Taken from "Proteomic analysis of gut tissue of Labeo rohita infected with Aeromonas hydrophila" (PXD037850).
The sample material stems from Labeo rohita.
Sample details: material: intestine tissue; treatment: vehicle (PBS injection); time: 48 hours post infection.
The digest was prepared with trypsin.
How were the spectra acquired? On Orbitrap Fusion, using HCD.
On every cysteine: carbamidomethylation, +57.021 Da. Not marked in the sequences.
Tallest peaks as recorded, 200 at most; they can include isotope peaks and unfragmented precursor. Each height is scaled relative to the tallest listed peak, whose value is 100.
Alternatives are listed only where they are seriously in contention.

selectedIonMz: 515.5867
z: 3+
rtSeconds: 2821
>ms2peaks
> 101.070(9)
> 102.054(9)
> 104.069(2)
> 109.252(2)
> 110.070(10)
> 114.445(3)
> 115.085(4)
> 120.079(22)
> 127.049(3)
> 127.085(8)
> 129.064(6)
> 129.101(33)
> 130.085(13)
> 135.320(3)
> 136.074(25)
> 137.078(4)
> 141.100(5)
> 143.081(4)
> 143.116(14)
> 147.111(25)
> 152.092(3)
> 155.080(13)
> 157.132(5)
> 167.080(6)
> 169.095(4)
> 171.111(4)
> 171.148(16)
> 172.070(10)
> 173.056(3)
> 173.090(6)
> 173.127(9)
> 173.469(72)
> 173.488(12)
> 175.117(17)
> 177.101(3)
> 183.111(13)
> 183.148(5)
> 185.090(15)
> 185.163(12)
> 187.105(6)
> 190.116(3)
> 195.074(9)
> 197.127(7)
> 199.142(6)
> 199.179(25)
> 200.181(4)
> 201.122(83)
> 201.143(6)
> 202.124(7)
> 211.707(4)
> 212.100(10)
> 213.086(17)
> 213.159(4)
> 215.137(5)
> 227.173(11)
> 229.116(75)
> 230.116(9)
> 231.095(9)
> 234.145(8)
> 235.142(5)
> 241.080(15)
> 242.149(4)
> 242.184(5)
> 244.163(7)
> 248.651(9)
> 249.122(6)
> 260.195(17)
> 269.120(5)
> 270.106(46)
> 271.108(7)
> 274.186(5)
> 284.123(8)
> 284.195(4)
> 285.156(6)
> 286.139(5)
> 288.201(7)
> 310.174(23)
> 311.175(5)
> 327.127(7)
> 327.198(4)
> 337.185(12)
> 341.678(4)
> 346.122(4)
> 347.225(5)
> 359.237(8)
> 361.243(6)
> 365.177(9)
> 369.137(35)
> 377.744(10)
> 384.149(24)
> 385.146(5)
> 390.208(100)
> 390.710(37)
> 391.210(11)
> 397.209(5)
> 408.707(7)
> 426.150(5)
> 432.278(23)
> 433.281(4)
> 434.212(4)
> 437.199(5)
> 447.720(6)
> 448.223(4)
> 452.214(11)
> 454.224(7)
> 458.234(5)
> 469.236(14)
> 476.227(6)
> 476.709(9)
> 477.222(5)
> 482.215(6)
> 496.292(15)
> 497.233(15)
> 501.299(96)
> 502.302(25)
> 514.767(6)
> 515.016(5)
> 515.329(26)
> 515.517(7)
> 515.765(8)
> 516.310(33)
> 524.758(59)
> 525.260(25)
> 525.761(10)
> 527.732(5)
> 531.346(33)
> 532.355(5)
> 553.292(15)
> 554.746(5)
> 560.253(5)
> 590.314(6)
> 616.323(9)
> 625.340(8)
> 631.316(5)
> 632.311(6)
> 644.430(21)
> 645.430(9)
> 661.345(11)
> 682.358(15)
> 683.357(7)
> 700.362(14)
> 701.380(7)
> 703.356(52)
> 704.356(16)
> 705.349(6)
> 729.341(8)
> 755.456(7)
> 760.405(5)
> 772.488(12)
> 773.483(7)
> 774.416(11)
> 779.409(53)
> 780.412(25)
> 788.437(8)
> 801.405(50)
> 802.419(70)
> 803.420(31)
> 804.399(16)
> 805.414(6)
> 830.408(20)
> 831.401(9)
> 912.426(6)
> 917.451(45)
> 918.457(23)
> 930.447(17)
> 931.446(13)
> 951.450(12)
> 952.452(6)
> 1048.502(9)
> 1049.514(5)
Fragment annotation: 175.117 is y1 +R; 288.201 is y2 +L; 359.237 is y3 +A; 496.292 is y4 +H; 248.651 is y4 2+; 625.340 is y5 +E; 682.358 is y6 +G; 341.678 is y6 2+; 779.409 is y7 +P; 390.208 is y7 2+; 447.720 is y8 2+ +D; 951.450 is y9 +G; 476.227 is y9 2+; 1048.502 is y10 +P; 524.758 is y10 2+; 213.086 is b2 +DP; 327.127 is b3 +N; 384.149 is b4 +G; 497.233 is b5 +L; 195.074 is b2-H2O; 185.090 is a2; 469.236 is a5; 269.120 is internal-PNG; 270.106 is internal-PGD; 284.123 is internal-PGE; 102.054 is imm E; 110.070 is imm H; 271.108 is internal-PGD M+1; 390.710 is y7 2+ M+1; 391.210 is y7 2+ M+2; 448.223 is y8 2+ M+1; 525.260 is y10 2+ M+1; 525.761 is y10 2+ M+2; 683.357 is y6 M+1; 780.412 is y7 M+1; 952.452 is y9 M+1; 1049.514 is y10 M+1
Peptide: DPNGLPGDPGEHALR (secure)
Modifications: none
Elemental formula: C65H101N21O23
Bonds covered: 13 of 14
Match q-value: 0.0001
Order not fixed by the main ion series: D1-P2
Probable second peptide in the scan: VETFSGVYK/2 at m/z 515.27, with 147.111 is y1; 229.116 is b2; 310.174 is y2; 553.292 is y5; 700.362 is y6; 801.405 is y7; 930.447 is y8